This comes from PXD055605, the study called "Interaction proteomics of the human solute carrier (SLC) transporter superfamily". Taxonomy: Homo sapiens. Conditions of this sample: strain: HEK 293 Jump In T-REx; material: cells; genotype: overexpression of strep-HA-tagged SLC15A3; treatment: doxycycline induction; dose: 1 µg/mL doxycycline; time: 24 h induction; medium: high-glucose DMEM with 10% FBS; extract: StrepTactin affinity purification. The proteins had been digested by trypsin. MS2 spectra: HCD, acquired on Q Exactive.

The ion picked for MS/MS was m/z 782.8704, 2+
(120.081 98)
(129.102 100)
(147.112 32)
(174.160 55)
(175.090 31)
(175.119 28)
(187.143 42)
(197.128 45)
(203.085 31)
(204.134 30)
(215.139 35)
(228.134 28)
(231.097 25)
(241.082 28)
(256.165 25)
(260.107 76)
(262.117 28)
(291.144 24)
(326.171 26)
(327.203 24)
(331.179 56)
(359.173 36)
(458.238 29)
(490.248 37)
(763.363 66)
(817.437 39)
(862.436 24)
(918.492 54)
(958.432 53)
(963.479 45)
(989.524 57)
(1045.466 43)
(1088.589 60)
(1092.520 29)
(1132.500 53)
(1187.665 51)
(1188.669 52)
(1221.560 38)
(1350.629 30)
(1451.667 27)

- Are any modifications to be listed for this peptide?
  Yes, report carbamidomethylation on C8.

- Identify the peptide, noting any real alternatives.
  LTEEETVC(+57.02)LDLDK
Match probability: 99%

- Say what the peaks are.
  [(147.112, "y1"), (490.248, "y4"), (763.363, "y6"), (862.436, "y7"), (963.479, "y8"), (1092.520, "y9"), (1221.560, "y10"), (1451.667, "y12"), (215.139, "b2"), (129.102, "y1-H2O"), (197.128, "b2-H2O"), (326.171, "b3-H2O"), (187.143, "a2")]

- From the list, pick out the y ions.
  y1, y4, y6, y7, y8, y9, y10 and y12.